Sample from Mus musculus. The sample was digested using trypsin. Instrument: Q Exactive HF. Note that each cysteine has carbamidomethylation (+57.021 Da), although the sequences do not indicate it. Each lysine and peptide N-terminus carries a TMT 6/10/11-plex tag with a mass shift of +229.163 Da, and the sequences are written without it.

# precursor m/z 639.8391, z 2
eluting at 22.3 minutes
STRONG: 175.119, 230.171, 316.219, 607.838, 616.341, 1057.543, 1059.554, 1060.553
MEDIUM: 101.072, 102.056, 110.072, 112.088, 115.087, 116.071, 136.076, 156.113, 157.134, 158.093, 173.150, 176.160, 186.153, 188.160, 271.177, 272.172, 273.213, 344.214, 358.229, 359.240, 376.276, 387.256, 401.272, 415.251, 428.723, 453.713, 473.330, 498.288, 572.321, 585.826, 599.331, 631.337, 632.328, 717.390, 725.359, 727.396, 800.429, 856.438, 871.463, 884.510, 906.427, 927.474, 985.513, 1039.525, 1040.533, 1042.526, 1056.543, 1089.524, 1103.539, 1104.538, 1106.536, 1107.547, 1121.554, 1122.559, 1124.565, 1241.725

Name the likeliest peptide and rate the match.
NAM(ox)TQEAIR
Assignment confidence: 99%

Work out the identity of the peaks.
101.07 is immonium Q, 102.06 is immonium E, 112.09 is immonium R-NH3, 158.09 is y1-NH3, 175.12 is y1, 230.17 is cleaved tag, 271.18 is y2-NH3, 316.22 is a1, 344.21 is b1, 359.24 is y3, 387.26 is a2, 415.25 is b2, 498.29 is b3-CH4SO, 607.84 is precursor-CH4SO 2+, 616.34 is y5, 717.39 is y6, 727.40 is b5-CH4SO, 800.43 is y7-CH4SO, 856.44 is b6-CH4SO, 871.46 is y8-CH4SO, 927.47 is b7-CH4SO

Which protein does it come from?
Transcription elongation factor A protein 3 (Tcea3, P23881), residues 284 to 292.